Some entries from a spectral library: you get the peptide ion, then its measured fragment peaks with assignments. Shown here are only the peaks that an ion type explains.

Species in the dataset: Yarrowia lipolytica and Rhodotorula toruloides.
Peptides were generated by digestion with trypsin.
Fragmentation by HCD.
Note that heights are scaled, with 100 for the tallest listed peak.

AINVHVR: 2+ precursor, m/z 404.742
110.070 10 H immonium
157.132 69 a2
175.118 18 y1
185.127 17 b2
228.133 3 int(IN)
237.133 4 int(VH)
255.660 5 y4 2+
274.186 9 y2
299.170 14 b3
312.681 10 y5 2+
351.177 5 int(NVH)
369.223 7 y6 2+
394.219 7 y3-NH3
411.246 31 y3
450.247 3 int(NVHV)
510.314 20 y4
607.328 8 y5-NH3
624.357 100 y5
Posterior probability: 99%

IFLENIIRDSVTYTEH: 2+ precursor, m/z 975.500
110.070 23 H immonium
120.080 4 F immonium
136.075 5 Y immonium
156.076 100 y1
233.164 11 a2
261.158 16 b2
267.108 14 y2-H2O
285.118 21 y2
386.166 25 y3
549.230 12 y4
650.273 16 y5
692.383 9 b12-H2O 2+
724.364 11 y12 2+
788.891 8 y13 2+
836.381 28 y7
845.425 14 y14 2+
918.961 9 y15 2+
951.401 13 y8
966.496 37 precursor-H2O 2+
999.593 24 b8
1107.510 6 y9
1114.623 52 b9
1220.604 11 y10
1300.727 21 b11
1401.770 11 b12
1564.831 22 b13
1637.886 7 a14
1665.885 16 b14
1766.920 11 a15
1794.925 64 b15
Posterior probability: 99%

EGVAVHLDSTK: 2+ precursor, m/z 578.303
110.070 14 H immonium
129.101 14 y1-H2O
130.085 7 y1-NH3
147.112 16 y1
169.060 8 b2-H2O
187.070 20 b2
237.133 10 int(VH)
268.127 12 b3-H2O
286.139 18 b3
335.191 16 y3
339.166 17 b4-H2O
350.684 14 y6 2+
357.176 12 b4
366.177 7 int(HLD)
435.737 21 y8 2+
450.219 18 y4
485.270 11 y9 2+
513.780 13 y10 2+
563.302 22 y5
569.297 100 precursor-H2O 2+
593.299 8 b6
682.346 13 y6-H2O
700.362 66 y6
799.429 31 y7
821.410 7 b8
870.466 50 y8
Posterior probability: 99%